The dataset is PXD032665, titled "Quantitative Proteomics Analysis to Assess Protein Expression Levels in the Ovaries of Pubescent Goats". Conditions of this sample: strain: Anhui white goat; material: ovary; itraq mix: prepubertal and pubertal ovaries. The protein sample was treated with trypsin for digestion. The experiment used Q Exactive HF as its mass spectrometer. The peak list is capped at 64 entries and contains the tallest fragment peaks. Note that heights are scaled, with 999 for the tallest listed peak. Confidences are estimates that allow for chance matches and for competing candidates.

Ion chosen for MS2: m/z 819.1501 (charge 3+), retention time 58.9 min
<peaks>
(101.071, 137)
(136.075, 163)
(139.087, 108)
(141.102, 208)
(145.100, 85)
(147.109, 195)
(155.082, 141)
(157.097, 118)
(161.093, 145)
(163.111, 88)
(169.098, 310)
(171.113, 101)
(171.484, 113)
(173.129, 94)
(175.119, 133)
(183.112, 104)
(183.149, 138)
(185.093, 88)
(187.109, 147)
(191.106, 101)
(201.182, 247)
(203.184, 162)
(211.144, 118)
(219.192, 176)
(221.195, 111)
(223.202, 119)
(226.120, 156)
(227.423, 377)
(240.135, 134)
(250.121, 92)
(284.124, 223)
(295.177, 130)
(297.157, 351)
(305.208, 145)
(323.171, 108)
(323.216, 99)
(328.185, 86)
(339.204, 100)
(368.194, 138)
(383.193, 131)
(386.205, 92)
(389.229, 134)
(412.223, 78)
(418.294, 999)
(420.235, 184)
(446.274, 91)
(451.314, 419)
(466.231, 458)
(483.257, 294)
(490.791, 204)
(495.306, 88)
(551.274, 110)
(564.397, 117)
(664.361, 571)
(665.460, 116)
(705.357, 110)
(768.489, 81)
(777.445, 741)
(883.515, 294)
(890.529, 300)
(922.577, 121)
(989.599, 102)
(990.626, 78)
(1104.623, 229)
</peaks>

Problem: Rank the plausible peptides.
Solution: (+304.21)-DMLILVDVSGSVSGLTLK(+304.21) [secure]

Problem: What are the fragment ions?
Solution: internal-LVD at 328.19 | b1 at 420.24 | y1 at 451.31 | b2 at 551.27 | y2 at 564.40 | b3 at 664.36 | y3 at 665.46 | b4 at 777.45 | b5 at 890.53 | y6 at 922.58 | b6 at 989.60 | b7 at 1104.62

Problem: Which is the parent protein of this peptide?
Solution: Calcium voltage-gated channel auxiliary subunit alpha2delta 1 (CACNA2D1, A0A452FSE8), residues 253 to 270; the same sequence is also encoded elsewhere (other genes: 5).

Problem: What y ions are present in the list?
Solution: y1, y2, y3 and y6.

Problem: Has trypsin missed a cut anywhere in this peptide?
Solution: There are none.